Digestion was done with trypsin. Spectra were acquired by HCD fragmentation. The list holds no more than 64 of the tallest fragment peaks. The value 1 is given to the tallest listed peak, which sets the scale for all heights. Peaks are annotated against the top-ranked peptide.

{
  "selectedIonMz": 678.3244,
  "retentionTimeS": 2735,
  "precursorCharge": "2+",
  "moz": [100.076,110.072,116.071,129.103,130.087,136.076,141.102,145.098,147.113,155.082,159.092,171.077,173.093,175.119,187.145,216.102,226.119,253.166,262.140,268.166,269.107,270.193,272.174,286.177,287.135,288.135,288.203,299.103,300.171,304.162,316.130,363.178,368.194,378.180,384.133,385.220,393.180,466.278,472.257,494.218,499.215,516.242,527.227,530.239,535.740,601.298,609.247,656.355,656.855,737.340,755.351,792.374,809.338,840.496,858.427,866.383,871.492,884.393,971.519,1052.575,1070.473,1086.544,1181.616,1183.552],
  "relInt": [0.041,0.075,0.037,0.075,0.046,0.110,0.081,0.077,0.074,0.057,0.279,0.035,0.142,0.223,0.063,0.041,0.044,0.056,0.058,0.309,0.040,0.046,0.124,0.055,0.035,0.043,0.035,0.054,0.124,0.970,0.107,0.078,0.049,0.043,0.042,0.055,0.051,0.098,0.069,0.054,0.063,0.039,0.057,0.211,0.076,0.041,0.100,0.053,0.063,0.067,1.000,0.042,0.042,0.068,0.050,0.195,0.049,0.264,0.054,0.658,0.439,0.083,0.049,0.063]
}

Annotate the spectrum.
147.11 y1 +K | 262.14 y2 +D | 393.18 y3 +M | 530.24 y4 +H | 755.35 y6 +PQ | 378.18 y6^2 | 884.39 y7 +E | 1070.47 y8 +W | 535.74 y8^2 | 1183.55 y9 +I | 173.09 b2 +AT | 286.18 b3 +I | 472.26 b4 +W | 601.30 b5 +E | 129.10 y1-H2O | 130.09 y1-NH3 | 737.34 y6-H2O | 866.38 y7-H2O | 527.23 y8-NH3^2 | 155.08 b2-H2O | 268.17 b3-H2O | 145.10 a2 | 226.12 internal PQ | 269.11 internal HM | 272.17 internal IW-CO | 288.14 internal WE-CO | 300.17 internal IW | 316.13 internal WE | 363.18 internal PQH | 384.13 internal HMD | 494.22 internal PQHM | 609.25 internal PQHMD | 110.07 Imm-H | 159.09 Imm-W

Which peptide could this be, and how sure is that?
* ATIWEPQHMDK, probability 99%